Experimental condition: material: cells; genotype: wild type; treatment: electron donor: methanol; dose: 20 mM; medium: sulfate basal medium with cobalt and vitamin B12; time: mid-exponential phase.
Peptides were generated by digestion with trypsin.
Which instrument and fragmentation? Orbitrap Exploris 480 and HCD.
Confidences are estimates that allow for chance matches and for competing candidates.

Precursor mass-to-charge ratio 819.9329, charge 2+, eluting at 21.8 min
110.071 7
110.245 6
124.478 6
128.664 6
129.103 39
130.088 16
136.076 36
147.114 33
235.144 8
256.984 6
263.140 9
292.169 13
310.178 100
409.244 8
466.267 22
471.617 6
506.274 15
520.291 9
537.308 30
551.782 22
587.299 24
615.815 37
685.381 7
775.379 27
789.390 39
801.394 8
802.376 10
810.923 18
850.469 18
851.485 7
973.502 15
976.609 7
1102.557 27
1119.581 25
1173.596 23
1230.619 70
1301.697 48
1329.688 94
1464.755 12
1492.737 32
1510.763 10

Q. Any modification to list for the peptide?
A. No.

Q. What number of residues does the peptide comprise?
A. Length: 15 residues.

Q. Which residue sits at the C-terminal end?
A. Lysine [K].

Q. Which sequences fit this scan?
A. {"YVTRPGDLAEAGVYK": "firm, 99%"}

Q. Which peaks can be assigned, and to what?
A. 310.178 (y2), 1329.688 (b13), 1230.619 (b12), 1301.697 (a13), 129.103 (y1-H2O), 789.390 (b7), 615.815 (b12^2), 136.076 (imm. Y), 147.114 (y1), 1492.737 (b14), 537.308 (y5), 1102.557 (b10), 1119.581 (y11), 587.299 (b11^2), 1173.596 (b11), 466.267 (y4), 551.782 (b10^2), 850.469 (y8), 810.923 (precursor-H2O^2), 130.088 (y1-NH3), 973.502 (b9), 292.169 (y2-H2O), 1464.755 (a14), 520.291 (b4), 263.140 (b2), 235.144 (a2), 409.244 (y3)

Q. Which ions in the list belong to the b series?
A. b2, b4, b7, b9, b10, b11, b12, b13 and b14.

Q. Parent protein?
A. Uncharacterized protein (C3Y92_18355, A0A4P6HP87, Solidesulfovibrio carbinolicus), residues 58 to 72.

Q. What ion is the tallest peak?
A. The peak at m/z 310.178 is the ion y2, which here means the last 2 residues (YK), charge 1+.

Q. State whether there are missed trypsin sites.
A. No.